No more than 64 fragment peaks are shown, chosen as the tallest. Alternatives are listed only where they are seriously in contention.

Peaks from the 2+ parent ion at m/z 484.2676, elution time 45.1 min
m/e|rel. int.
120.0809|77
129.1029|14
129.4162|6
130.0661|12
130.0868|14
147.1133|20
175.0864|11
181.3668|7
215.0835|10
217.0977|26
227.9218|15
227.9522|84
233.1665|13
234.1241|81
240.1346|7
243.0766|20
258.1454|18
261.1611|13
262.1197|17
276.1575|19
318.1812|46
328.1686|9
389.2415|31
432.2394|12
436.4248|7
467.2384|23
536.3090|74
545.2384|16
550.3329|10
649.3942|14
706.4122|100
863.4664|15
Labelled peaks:
147.1133: y1
276.1575: y2
389.2415: y3
536.3090: y4
649.3942: y5
706.4122: y6
262.1197: b2
129.1029: y1-H2O
130.0868: y1-NH3
258.1454: y2-H2O
234.1241: a2
233.1665: int. IF-CO
261.1611: int. IF
318.1812: int. FGI
120.0809: immonium F
Best match: NFGIFLEK, almost certain, 99%
Mods: none | Elemental formula: C47H70N10O12 | Theoretical neutral mass: 966.5175 Da | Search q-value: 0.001 | Stretches of unproven order: N1-F2

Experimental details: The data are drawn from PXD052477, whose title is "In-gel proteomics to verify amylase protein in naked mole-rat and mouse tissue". The study's record names Mus musculus and Heterocephalus glaber. The sample: extract: in-gel tryptic digest. Protease used: trypsin. Instrument used: Orbitrap Exploris 480. Fragmentation used: HCD.